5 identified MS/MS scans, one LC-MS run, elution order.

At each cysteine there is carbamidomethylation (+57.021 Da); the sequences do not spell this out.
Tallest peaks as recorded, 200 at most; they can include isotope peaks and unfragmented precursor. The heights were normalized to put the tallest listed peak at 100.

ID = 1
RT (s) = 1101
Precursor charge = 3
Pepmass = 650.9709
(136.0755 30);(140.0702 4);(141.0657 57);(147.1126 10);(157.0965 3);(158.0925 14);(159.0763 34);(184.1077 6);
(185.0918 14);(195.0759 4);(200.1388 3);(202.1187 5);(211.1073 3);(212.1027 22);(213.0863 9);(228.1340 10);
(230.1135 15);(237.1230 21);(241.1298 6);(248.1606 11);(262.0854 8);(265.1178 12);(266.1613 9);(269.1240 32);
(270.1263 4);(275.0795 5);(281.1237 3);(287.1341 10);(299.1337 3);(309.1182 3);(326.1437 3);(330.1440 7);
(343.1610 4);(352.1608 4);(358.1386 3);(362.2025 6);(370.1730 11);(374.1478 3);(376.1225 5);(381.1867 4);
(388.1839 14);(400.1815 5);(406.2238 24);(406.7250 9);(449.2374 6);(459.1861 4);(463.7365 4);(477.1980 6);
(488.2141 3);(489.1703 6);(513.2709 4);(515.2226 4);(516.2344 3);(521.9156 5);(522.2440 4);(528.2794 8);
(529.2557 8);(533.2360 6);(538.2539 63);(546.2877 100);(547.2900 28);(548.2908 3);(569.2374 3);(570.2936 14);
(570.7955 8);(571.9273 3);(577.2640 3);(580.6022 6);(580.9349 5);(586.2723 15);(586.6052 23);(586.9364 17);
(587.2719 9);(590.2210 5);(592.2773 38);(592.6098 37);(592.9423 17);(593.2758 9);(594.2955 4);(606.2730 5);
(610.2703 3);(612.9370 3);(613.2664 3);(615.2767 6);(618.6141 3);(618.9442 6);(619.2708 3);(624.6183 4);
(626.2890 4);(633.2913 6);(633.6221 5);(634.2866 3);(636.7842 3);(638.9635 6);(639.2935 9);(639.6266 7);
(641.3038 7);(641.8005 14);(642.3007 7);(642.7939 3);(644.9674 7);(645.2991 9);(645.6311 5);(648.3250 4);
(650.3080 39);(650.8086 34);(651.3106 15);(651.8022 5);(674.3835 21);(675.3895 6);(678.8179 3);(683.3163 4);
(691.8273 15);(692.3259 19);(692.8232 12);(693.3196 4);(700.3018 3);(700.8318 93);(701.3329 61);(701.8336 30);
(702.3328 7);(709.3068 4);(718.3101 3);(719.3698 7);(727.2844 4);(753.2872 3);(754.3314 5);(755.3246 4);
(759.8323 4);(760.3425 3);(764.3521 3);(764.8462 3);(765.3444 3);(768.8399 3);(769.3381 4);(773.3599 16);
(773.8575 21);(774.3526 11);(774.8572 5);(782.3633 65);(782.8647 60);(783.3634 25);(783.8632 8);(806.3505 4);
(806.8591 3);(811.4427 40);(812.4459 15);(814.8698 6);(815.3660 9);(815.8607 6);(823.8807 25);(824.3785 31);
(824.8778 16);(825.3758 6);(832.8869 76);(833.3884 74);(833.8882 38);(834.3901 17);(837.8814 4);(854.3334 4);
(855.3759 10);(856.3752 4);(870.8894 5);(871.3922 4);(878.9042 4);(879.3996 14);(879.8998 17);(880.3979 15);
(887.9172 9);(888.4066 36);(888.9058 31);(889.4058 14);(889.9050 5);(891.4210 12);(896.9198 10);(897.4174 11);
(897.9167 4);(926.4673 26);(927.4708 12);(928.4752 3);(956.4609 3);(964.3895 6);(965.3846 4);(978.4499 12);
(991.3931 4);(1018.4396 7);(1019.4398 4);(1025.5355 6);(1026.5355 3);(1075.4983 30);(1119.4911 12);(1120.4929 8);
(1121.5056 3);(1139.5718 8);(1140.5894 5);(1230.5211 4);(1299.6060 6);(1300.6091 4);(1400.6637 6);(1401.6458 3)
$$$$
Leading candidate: GTQTYTCNVDHKPSNTK (high)
Peak identities:
- 546.2877: y5
- 700.8318: y12^2+
- 832.8869: y14^2+
- 833.3884: y14^2+ iso1
- 782.3633: y13^2+
- 701.3329: y12^2+ iso1
- 782.8647: y13^2+ iso1
- 141.0657: b2-H2O
- 811.4427: y7
- 833.8882: y14^2+ iso2
- 888.4066: y15-NH3^2+
- 159.0763: b2
- 269.1240: b3-H2O
- 824.3785: y14-NH3^2+
- 888.9058: y15-NH3^2+ iso1
- 701.8336: y12^2+ iso2
- 136.0755: immonium Y
- 547.2900: y5 iso1
- 926.4673: y8
- 823.8807: y14-H2O^2+
- 783.3634: y13^2+ iso2
- 406.2238: y7^2+
- 212.1027: int(TQ-H2O)
- 237.1230: int(TY-CO)
- 674.3835: y6
- 773.8575: y13-NH3^2+
- 692.3259: y12-H2O^2+ iso1
- 834.3901: y14^2+ iso3
- 824.8778: y14-NH3^2+ iso1
- 773.3599: y13-H2O^2+
- 691.8273: y12-H2O^2+
- 812.4459: y7 iso1
- 230.1135: int(TQ)
- 570.2936: y10^2+
- 185.0918: int(PS)
- 641.8005: y11-NH3^2+
- 889.4058: y15-NH3^2+ iso2
- 388.1839: b4
- 265.1178: int(TY)
- 927.4708: y8 iso1
- 692.8232: y12-H2O^2+ iso2
- 370.1730: b4-H2O
- 774.3526: y13-NH3^2+ iso1
- 248.1606: y2
- 897.4174: y15^2+ iso1
- 287.1341: b3
- 147.1126: y1
- 896.9198: y15^2+
- 406.7250: y7^2+ iso1
- 645.2991: precursor-NH3^3+
- 887.9172: y15-H2O^2+
- 266.1613: int(HK)
- 529.2557: y5-NH3
- 528.2794: y5-H2O
- 262.0854: int(TC)
- 570.7955: y10^2+ iso1
- 783.8632: y13^2+ iso3
- 1139.5718: y10
- 702.3328: y12^2+ iso3
- 642.3007: y11-NH3^2+ iso1
- 644.9674: precursor-H2O^3+
- 641.3038: y11-H2O^2+
- 449.2374: y4
- 1299.6060: y11
- 675.3895: y6 iso1
- 533.2360: b5-H2O
- 362.2025: y3
- 1025.5355: y9
- 825.3758: y14-NH3^2+ iso2
- 1400.6637: y12
- 202.1187: int(TQ-CO)
- 275.0795: int(CN)
- 645.6311: precursor-NH3^3+ iso1
- 889.9050: y15-NH3^2+ iso3
- 400.1815: int(PSNT)
- 774.8572: y13-NH3^2+ iso2
- 381.1867: int(DHK)
- 1300.6091: y11 iso1
- 897.9167: y15^2+ iso2
- 352.1608: int(VDH)
- 270.1263: b3-H2O iso1
- 463.7365: y8^2+
- 693.3196: y12-H2O^2+ iso3
- 513.2709: y9^2+
- 634.2866: b6-H2O
- 548.2908: y5 iso2
- 157.0965: int(PS-CO)
- 1026.5355: y9 iso1
- 299.1337: int(PSN)
- 374.1478: int(CNV)
- 281.1237: int(PSN-H2O)
- 928.4752: y8 iso2

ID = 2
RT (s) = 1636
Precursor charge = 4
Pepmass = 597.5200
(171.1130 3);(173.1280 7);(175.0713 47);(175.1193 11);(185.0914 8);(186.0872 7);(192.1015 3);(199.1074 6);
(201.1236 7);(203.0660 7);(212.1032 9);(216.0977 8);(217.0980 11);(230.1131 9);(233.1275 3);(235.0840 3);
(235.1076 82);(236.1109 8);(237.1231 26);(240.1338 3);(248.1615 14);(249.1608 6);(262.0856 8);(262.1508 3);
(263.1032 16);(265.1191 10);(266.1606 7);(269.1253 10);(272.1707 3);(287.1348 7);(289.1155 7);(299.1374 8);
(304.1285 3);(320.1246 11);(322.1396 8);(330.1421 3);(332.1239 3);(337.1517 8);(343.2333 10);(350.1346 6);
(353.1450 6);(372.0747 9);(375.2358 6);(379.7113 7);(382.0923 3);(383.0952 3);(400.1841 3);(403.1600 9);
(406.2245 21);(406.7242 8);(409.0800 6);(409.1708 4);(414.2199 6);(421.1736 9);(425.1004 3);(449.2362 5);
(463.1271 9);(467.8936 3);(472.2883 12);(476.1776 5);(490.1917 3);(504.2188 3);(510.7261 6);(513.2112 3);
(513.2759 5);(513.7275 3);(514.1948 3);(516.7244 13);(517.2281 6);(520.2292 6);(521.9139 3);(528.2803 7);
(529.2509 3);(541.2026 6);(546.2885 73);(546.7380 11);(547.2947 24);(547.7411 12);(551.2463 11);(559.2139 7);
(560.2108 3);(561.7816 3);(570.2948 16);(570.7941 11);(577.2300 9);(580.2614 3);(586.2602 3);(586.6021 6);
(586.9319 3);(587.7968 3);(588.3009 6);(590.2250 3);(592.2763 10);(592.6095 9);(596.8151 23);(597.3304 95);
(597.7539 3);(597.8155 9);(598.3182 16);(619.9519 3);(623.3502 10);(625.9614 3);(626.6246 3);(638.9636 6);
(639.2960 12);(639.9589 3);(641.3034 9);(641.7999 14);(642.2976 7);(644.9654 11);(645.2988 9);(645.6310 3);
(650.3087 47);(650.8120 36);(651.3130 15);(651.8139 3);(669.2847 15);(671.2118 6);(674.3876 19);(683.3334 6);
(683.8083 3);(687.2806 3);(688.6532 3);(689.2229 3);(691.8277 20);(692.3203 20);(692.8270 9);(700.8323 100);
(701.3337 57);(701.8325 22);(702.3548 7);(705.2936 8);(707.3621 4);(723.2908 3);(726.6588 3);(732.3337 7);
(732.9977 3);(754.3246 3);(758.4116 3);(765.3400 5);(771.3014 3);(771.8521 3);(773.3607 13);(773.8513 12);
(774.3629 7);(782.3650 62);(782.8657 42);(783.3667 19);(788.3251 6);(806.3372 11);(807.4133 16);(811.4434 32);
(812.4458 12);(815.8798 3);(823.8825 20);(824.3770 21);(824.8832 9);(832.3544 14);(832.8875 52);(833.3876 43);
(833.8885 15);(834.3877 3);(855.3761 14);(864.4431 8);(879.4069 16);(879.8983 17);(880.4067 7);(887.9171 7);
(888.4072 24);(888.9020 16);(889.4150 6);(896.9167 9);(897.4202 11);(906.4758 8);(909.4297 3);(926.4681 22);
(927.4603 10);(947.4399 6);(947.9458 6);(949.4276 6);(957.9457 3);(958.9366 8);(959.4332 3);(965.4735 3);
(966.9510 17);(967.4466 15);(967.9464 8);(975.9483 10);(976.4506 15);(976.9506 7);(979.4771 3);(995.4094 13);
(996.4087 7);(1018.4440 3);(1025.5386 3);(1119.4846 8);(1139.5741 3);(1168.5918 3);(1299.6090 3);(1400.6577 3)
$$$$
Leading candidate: SSN(deam)FGTQTYTCNVDHKPSNTK (fairly high)
Peak identities:
- 700.8323: y12^2+
- 235.1076: int(N(deam)F-CO)
- 546.2885: y5
- 782.3650: y13^2+
- 701.3337: y12^2+ iso1
- 832.8875: y14^2+
- 175.0713: b2
- 650.3087: y11^2+
- 833.3876: y14^2+ iso1
- 782.8657: y13^2+ iso1
- 650.8120: y11^2+ iso1
- 811.4434: y7
- 237.1231: int(TY-CO)
- 888.4072: y15-NH3^2+
- 547.2947: y5 iso1
- 701.8325: y12^2+ iso2
- 926.4681: y8
- 406.2245: y7^2+
- 824.3770: y14-H2O^2+ iso1
- 691.8277: y12-H2O^2+
- 823.8825: y14-H2O^2+
- 692.3203: y12-NH3^2+
- 674.3876: y6
- 783.3667: y13^2+ iso2
- 966.9510: y17-H2O^2+
- 263.1032: int(N(deam)F)
- 888.9020: y15-NH3^2+ iso1
- 570.2948: y10^2+
- 967.4466: y17-H2O^2+ iso1
- 833.8885: y14^2+ iso2
- 976.4506: y17^2+ iso1
- 651.3130: y11^2+ iso2
- 641.7999: y11-NH3^2+
- 248.1615: y2
- 773.3607: y13-H2O^2+
- 812.4458: y7 iso1
- 773.8513: y13-NH3^2+
- 320.1246: int(N(deam)FG)
- 570.7941: y10^2+ iso1
- 897.4202: y15^2+ iso1
- 806.3372: b8-H2O
- 265.1191: int(TY)
- 269.1253: int(GTQ-H2O)
- 975.9483: y17^2+
- 230.1131: int(TQ)
- 577.2300: b6-H2O
- 641.3034: y11-H2O^2+
- 824.8832: y14-H2O^2+ iso2
- 212.1032: int(TQ-H2O)
- 692.8270: y12-NH3^2+ iso1
- 896.9167: y15^2+
- 421.1736: int(N(deam)FGT)
- 299.1374: int(PSN)
- 216.0977: int(NT)
- 967.9464: y17-H2O^2+ iso2
- 262.0856: int(TC)
- 236.1109: int(N(deam)F-CO) iso1
- 185.0914: int(PS)
- 406.7242: y7^2+ iso1
- 287.1348: int(GTQ)
- 203.0660: int(SN(deam))
- 642.2976: y11-NH3^2+ iso1
- 528.2803: y5-H2O
- 976.9506: y17^2+ iso2
- 887.9171: y15-H2O^2+
- 266.1606: int(HK)
- 947.4399: y16^2+
- 350.1346: int(SN(deam)F)
- 947.9458: y16^2+ iso1
- 449.2362: y4
- 476.1776: b5-H2O
- 513.2759: y9^2+
- 400.1841: int(PSNT)
- 834.3877: y14^2+ iso3
- 723.2908: b7
- 1025.5386: y9
- 561.7816: y10-NH3^2+
- 521.9139: y13^3+
- 1299.6090: y11
- 1400.6577: y12
- 1139.5741: y10
- 651.8139: y11^2+ iso3
- 332.1239: int(SN(deam)F-H2O)

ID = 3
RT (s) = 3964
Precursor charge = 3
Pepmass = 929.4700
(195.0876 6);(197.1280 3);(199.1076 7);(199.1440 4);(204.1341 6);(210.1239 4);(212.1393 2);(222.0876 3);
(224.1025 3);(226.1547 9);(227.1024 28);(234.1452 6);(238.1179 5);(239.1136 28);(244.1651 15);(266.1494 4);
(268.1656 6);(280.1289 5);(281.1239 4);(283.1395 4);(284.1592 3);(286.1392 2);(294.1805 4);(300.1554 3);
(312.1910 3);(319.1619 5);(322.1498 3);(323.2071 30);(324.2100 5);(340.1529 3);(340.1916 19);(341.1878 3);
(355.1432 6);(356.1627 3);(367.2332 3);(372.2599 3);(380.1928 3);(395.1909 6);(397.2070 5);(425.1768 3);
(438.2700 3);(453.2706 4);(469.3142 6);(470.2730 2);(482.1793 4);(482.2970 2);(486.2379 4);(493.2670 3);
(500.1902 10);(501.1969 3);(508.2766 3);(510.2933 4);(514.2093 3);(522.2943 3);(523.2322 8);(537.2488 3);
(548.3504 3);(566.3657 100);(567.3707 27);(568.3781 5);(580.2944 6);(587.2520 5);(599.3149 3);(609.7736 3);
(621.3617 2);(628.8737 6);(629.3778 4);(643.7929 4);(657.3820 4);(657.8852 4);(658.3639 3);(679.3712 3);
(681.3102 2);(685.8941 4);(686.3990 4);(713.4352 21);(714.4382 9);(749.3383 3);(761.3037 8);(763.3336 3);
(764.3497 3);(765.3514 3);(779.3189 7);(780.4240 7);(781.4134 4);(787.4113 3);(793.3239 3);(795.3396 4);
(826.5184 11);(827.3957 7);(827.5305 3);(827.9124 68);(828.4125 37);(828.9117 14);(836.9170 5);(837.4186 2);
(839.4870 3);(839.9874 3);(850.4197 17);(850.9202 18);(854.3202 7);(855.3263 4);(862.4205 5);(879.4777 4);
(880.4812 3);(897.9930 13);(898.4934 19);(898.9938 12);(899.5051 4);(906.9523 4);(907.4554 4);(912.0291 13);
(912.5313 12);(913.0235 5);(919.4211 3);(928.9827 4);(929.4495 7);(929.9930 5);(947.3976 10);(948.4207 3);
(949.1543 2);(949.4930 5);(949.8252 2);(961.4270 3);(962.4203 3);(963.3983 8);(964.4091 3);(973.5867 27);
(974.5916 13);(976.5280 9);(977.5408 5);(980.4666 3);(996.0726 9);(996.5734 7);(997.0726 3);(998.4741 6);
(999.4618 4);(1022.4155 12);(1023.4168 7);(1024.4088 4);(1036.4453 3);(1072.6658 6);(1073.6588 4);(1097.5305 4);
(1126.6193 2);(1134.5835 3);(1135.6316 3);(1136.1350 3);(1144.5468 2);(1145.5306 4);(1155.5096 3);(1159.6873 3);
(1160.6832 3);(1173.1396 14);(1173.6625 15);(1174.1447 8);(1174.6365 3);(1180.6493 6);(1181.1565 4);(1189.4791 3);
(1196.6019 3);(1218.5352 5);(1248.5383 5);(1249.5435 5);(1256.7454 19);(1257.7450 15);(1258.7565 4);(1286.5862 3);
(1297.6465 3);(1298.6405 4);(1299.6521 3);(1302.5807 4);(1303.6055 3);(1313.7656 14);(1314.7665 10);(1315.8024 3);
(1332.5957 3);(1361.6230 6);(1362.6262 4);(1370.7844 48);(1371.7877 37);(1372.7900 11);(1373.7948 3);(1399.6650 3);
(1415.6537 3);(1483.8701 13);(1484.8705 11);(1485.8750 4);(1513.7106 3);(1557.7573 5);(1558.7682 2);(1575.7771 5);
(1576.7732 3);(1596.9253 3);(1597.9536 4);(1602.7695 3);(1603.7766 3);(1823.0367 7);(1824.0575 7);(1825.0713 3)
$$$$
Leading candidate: (carb)-HTCPPCPAPELLGGPSVFLFPPKPK (fairly high)
Peak identities:
- 566.3657: y5
- 1370.7844: y13
- 1371.7877: y13 iso1
- 323.2071: int(PPK)
- 973.5867: y8
- 567.3707: y5 iso1
- 713.4352: y6
- 1256.7454: y11
- 1257.7450: y11 iso1
- 244.1651: y2
- 1313.7656: y12
- 1173.1396: y22^2+
- 974.5916: y8 iso1
- 1483.8701: y14
- 912.0291: y17^2+
- 912.5313: y17^2+ iso1
- 1484.8705: y14 iso1
- 1372.7900: y13 iso2
- 826.5184: y7
- 1314.7665: y12 iso1
- 996.0726: y19^2+
- 226.1547: y2-H2O
- 714.4382: y6 iso1
- 523.2322: int(PPCPA)
- 996.5734: y19^2+ iso1
- 1823.0367: y17
- 628.8737: y11^2+
- 469.3142: y4
- 395.1909: int(PAPE)
- 355.1432: int(CPP)
- 1072.6658: y9
- 324.2100: int(PPK) iso1
- 568.3781: y5 iso2
- 1485.8750: y14 iso2
- 266.1494: int(PAP)
- 657.3820: y12^2+
- 685.8941: y13^2+
- 1258.7565: y11 iso2
- 629.3778: y11^2+ iso1
- 657.8852: y12^2+ iso1
- 453.2706: int(PELL)
- 510.2933: int(PELLG)
- 686.3990: y13^2+ iso1
- 1373.7948: y13 iso3
- 508.2766: int(PAPEL)
- 997.0726: y19^2+ iso2
- 1159.6873: y10
- 372.2599: y3
- 284.1592: int(PSV)
- 1160.6832: y10 iso1
- 621.3617: int(PAPELL)
- 470.2730: int(FPPK)

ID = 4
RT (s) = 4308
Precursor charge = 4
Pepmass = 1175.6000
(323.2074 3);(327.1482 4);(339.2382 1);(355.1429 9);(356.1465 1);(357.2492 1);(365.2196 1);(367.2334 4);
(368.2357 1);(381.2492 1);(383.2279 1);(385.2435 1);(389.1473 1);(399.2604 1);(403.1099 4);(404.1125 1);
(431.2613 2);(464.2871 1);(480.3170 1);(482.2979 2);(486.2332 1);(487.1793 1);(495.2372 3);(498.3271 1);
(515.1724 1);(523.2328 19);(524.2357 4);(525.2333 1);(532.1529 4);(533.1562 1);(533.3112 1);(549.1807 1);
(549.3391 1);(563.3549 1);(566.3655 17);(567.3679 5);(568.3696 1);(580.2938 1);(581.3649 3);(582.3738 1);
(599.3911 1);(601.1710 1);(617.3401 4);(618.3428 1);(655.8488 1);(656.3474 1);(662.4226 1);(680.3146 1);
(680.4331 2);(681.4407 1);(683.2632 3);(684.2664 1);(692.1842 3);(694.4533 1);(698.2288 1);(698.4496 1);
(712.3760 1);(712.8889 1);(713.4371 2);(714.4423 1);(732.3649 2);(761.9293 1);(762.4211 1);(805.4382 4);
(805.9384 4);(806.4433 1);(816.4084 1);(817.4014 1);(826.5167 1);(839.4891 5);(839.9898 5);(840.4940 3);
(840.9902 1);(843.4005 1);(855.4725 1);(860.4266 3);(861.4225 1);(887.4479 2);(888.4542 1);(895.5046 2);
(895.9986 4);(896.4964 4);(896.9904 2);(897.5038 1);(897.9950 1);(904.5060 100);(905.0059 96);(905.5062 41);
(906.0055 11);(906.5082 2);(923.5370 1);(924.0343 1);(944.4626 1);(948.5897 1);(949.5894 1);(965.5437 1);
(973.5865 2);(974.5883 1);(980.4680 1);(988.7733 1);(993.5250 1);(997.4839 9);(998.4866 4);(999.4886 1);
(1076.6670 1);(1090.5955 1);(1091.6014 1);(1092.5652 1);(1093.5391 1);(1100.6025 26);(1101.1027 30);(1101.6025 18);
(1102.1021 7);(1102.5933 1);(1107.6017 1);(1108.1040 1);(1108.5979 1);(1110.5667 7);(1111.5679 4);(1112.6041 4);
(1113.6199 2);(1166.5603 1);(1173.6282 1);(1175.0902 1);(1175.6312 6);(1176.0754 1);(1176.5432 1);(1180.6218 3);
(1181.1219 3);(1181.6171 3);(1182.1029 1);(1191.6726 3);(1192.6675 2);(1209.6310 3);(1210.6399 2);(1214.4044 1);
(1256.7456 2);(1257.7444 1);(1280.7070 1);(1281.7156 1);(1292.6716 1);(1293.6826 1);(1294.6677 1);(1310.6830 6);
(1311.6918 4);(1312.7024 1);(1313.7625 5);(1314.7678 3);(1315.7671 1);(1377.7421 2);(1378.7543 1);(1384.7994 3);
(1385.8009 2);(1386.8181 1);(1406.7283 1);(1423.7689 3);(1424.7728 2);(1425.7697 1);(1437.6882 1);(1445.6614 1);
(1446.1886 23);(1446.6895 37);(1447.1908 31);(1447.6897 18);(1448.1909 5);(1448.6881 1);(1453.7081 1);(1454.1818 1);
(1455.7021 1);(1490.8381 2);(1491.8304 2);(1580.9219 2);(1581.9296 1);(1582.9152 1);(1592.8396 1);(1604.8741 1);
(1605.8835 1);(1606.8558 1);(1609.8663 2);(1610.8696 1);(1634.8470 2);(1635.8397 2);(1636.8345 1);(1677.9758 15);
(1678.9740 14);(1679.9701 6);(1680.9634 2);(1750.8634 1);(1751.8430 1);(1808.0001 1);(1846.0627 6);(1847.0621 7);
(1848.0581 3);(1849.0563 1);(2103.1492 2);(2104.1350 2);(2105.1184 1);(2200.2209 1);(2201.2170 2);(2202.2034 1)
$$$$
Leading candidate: (carb)-YVDGVEVHNAKTKPREEQFNSTYRVVSVLTVLHQDWLNGK (fairly high)
Peak identities:
- 904.5060: y16^2+
- 905.0059: y16^2+ iso1
- 905.5062: y16^2+ iso2
- 906.0055: y16^2+ iso3
- 997.4839: y8
- 1110.5667: y9
- 1310.6830: y11
- 998.4866: y8 iso1
- 805.4382: y14^2+
- 617.3401: y5
- 1111.5679: y9 iso1
- 805.9384: y14^2+ iso1
- 896.4964: y16-NH3^2+ iso1
- 895.9986: y16-NH3^2+
- 1311.6918: y11 iso1
- 1423.7689: y12
- 1209.6310: y10
- 860.4266: y7
- 1424.7728: y12 iso1
- 1210.6399: y10 iso1
- 431.2613: y4
- 732.3649: y6
- 895.5046: y16-H2O^2+
- 1609.8663: y14
- 896.9904: y16-NH3^2+ iso2
- 385.2435: int(VVSV)
- 861.4225: y7 iso1
- 806.4433: y14^2+ iso2
- 999.4886: y8 iso2
- 618.3428: y5 iso1
- 399.2604: int(VSVL)
- 1312.7024: y11 iso2
- 1610.8696: y14 iso1
- 1293.6826: y11-H2O iso1
- 655.8488: y11^2+
- 1093.5391: y9-NH3
- 1425.7697: y12 iso2
- 843.4005: y7-NH3
- 1808.0001: y16
- 1292.6716: y11-H2O
- 1092.5652: y9-H2O
- 1437.6882: b24-H2O^2+
- 656.3474: y11^2+ iso1
- 1592.8396: y14-NH3

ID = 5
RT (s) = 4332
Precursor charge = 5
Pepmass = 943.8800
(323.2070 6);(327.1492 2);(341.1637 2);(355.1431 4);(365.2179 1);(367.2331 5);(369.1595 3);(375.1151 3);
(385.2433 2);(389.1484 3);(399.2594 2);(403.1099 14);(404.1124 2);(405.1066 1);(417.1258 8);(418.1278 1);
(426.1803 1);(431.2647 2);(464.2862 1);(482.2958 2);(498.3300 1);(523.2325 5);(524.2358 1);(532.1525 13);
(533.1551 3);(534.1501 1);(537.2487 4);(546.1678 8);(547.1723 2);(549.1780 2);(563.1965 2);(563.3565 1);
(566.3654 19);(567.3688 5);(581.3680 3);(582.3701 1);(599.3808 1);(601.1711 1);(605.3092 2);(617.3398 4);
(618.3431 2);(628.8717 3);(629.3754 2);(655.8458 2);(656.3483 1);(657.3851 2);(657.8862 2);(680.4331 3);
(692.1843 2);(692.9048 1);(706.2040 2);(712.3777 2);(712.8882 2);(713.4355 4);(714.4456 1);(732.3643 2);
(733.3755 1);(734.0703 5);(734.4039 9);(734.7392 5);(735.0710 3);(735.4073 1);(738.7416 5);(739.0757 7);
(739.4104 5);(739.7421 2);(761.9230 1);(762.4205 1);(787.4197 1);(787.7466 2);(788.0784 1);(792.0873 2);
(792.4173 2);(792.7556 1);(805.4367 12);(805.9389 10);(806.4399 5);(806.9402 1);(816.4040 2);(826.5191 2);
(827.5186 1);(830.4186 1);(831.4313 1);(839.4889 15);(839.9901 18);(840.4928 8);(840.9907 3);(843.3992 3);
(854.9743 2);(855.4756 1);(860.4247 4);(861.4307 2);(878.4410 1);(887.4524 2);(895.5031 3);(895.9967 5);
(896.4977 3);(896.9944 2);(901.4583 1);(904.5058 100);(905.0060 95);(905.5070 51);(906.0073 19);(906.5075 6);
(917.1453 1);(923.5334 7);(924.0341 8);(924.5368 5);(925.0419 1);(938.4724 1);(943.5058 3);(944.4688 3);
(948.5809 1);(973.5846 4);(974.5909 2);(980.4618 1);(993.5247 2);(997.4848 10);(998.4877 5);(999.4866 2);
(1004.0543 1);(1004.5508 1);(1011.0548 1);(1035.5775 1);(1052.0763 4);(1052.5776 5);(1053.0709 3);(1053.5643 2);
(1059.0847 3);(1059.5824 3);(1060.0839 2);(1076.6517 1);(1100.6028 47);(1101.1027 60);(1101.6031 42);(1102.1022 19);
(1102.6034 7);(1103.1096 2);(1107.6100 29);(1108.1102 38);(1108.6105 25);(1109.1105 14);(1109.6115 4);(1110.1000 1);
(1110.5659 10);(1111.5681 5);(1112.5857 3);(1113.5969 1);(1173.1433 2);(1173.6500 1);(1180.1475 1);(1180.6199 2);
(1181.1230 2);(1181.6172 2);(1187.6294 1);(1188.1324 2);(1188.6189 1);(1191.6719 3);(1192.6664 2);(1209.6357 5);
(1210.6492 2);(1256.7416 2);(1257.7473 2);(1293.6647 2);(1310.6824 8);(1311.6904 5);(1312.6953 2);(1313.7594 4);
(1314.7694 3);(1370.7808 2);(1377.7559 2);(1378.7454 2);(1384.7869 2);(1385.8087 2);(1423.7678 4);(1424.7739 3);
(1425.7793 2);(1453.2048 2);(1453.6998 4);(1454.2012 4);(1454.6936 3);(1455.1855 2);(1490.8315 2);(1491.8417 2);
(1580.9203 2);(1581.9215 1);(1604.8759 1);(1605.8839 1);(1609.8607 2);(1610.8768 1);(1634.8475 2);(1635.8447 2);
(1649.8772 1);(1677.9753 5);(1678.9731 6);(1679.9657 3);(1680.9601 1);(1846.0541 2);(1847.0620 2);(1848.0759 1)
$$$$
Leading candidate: (carb)-YVDGVEVHNAKTKPREEQYNSTYRVVSVLTVLHQDWLNGK (fairly high)
Peak identities:
- 904.5058: y16^2+
- 905.0060: y16^2+ iso1
- 905.5070: y16^2+ iso2
- 906.0073: y16^2+ iso3
- 805.4367: y14^2+
- 805.9389: y14^2+ iso1
- 1110.5659: y9
- 997.4848: y8
- 1310.6824: y11
- 1111.5681: y9 iso1
- 998.4877: y8 iso1
- 1311.6904: y11 iso1
- 806.4399: y14^2+ iso2
- 895.9967: y16-NH3^2+
- 1209.6357: y10
- 617.3398: y5
- 1423.7678: y12
- 860.4247: y7
- 896.4977: y16-NH3^2+ iso1
- 843.3992: y7-NH3
- 1424.7739: y12 iso1
- 895.5031: y16-H2O^2+
- 896.9944: y16-NH3^2+ iso2
- 1312.6953: y11 iso2
- 732.3643: y6
- 385.2433: int(VVSV)
- 431.2647: y4
- 1210.6492: y10 iso1
- 655.8458: y11^2+
- 399.2594: int(VSVL)
- 999.4866: y8 iso2
- 1609.8607: y14
- 861.4307: y7 iso1
- 854.9743: y15^2+
- 1293.6647: y11-NH3
- 618.3431: y5 iso1
- 1425.7793: y12 iso2
- 806.9402: y14^2+ iso3
- 855.4756: y15^2+ iso1
- 762.4205: y13^2+ iso1
- 761.9230: y13^2+
- 656.3483: y11^2+ iso1
- 1610.8768: y14 iso1
- 980.4618: y8-NH3

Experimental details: The sample was obtained from Homo sapiens. Fragmentation: HCD.